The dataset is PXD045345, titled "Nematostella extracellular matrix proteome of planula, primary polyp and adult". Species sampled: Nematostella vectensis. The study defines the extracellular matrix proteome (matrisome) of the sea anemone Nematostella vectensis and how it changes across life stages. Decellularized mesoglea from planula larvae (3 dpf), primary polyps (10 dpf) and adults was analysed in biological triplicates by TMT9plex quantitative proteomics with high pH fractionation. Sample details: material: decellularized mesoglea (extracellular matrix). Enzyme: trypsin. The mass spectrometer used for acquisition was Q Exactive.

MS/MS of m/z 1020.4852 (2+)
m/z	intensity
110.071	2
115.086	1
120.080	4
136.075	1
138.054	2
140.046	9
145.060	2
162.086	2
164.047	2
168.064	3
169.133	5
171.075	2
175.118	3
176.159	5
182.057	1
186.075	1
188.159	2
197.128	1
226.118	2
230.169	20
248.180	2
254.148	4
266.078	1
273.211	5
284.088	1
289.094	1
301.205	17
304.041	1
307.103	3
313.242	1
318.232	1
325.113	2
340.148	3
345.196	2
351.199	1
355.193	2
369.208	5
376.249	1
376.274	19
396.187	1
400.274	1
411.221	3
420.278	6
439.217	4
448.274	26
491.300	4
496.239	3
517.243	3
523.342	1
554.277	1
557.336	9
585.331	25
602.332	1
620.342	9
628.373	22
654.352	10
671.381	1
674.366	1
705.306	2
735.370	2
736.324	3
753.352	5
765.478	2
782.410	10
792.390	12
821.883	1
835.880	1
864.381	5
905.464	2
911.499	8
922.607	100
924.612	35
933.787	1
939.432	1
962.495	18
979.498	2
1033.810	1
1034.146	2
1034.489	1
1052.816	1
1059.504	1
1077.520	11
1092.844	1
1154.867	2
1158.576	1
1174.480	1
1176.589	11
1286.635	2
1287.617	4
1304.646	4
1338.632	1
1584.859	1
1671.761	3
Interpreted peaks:
376.274 → y1
491.300 → y2
620.342 → y3
735.370 → y4
792.390 → y5
962.495 → y7
1077.520 → y8
1176.589 → y9
1304.646 → y10
301.205 → b1
448.274 → b2
585.331 → b3
736.324 → b4
864.381 → b5
602.332 → y3-H2O
1059.504 → y8-H2O
1158.576 → y9-H2O
1286.635 → y10-H2O
273.211 → a1
420.278 → a2
557.336 → a3
110.071 → imm(H)
120.080 → imm(F)
230.169 → cleaved tag
Rank 1: [TMT6plex]-AFHC[Trioxidation]QVDGLGDEDK[TMT6plex]
ID confidence: fairly confident
PTMs: a TMT 6/10/11-plex tag on the N-terminus, trioxidation on C4 and a TMT 6/10/11-plex tag on K14; Calculated mass: 2038.9672 Da; Error: -5.5 ppm; Share of listed intensity explained: 41%; Cleavages seen: 12 of 13; Protein match: Spectrin beta chain (NEMVEDRAFT_v1g165235, A7S1C0); Protein positions: 775-788; Taxon: Nematostella vectensis; Stretches of unproven order: G8-L9